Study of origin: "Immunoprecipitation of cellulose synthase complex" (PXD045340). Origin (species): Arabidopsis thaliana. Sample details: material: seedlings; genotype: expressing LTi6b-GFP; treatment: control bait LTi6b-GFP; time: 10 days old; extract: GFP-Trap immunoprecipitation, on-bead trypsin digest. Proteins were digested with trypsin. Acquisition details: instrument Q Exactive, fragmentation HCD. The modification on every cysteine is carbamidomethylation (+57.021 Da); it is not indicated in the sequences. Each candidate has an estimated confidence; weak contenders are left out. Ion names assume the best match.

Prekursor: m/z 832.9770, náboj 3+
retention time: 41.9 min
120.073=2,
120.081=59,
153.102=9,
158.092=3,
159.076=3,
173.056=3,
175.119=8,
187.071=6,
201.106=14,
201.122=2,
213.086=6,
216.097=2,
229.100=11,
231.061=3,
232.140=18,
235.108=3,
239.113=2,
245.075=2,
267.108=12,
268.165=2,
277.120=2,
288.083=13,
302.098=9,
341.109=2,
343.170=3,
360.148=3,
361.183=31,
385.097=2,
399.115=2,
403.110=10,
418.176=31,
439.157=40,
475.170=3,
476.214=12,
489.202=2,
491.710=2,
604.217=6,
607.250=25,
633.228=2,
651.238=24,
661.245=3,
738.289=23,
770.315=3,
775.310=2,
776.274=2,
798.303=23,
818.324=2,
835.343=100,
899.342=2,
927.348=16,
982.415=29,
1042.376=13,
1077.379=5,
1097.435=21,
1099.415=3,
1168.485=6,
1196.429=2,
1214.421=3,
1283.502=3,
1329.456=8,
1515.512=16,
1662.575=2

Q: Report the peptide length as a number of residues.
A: 22 residues.

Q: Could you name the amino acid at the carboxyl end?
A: Arginine (R).

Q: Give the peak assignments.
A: 120.081 [imm(F)]; 158.092 [y1-17]; 159.076 [internal EG-28]; 173.056 [internal GD]; 175.119 [y1]; 187.071 [internal EG]; 201.106 [internal PM-28]; 213.086 [internal DP]; 229.100 [internal PM]; 231.061 [internal DD]; 232.140 [y2]; 239.113 [a2]; 245.075 [internal ED]; 267.108 [b2]; 277.120 [internal FE]; 288.083 [internal DGD]; 302.098 [internal EGD]; 343.170 [y3-18]; 361.183 [y3]; 403.110 [internal DGDD]; 418.176 [y7^2]; 439.157 [b4]; 475.170 [internal PMMD]; 476.214 [y4]; 491.710 [y8^2]; 607.250 [y5]; 633.228 [b6-18]; 651.238 [b6]; 661.245 [internal PDFEDG]; 738.289 [y6]; 770.315 [a7]; 798.303 [b7]; 818.324 [y7-17]; 835.343 [y7]; 927.348 [b8]; 982.415 [y8]; 1042.376 [b9]; 1097.435 [y9]; 1168.485 [y10]; 1214.421 [b11]; 1283.502 [y11]; 1329.456 [b12]; 1515.512 [b14]; 1662.575 [b15]

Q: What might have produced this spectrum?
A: HEGDPDFEDGDDADFPMMDEGR (almost certain, 99%)

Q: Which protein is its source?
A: Cellulose synthase A catalytic subunit 6 [UDP-forming] (CESA6, Q94JQ6), residues 237 to 258; it is shared, with other genes numbering 2.

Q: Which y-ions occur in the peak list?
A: y1, y2, y3, y4, y5, y6, y7, y8, y9, y10 and y11.

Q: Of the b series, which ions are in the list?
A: b2, b4, b6, b7, b8, b9, b11, b12, b14 and b15.

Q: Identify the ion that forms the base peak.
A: The ion y7 accounts for m/z 835.343: the last 7 residues (PMMDEGR), charge 1+.